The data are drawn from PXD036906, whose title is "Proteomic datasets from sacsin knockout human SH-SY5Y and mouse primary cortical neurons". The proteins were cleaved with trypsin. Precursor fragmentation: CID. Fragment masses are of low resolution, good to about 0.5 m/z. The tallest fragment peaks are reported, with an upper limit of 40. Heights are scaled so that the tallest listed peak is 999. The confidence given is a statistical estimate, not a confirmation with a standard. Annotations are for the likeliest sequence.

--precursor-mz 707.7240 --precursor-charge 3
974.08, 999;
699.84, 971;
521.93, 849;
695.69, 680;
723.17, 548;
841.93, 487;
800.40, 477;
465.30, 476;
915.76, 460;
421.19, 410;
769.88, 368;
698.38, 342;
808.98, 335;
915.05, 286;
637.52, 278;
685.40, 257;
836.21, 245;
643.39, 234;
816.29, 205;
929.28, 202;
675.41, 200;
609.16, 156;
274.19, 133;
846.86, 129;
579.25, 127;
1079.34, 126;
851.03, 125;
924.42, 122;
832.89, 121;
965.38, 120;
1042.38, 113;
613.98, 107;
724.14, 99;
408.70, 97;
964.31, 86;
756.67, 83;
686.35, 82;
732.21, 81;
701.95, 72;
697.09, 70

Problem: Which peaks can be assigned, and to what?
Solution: 274.19 is y2 +VR, 421.19 is y3 +F, 609.16 is y5 +ST, 723.17 is y6 +N, 836.21 is y7 +I, 964.31 is y8 +Q, 1079.34 is y9 +D, 685.40 is b4, 816.29 is b5 +M, 408.70 is b5^2, 929.28 is b6 +L, 465.30 is b6^2, 1042.38 is b7 +L, 579.25 is b8^2 +D, 643.39 is b9^2 +Q, 699.84 is b10^2 +I, 756.67 is b11^2 +N, 800.40 is b12^2 +S, 851.03 is b13^2 +T, 924.42 is b14^2 +F, 974.08 is b15^2 +V, 841.93 is b13-H2O^2, 521.93 is y4 or b7^2, 701.95 is precursor-H2O^3, 686.35 is b4 13C, 724.14 is y6 13C

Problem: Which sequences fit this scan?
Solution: (tmt)-DQLVMLLDQINSTFVR (confidence 0.99)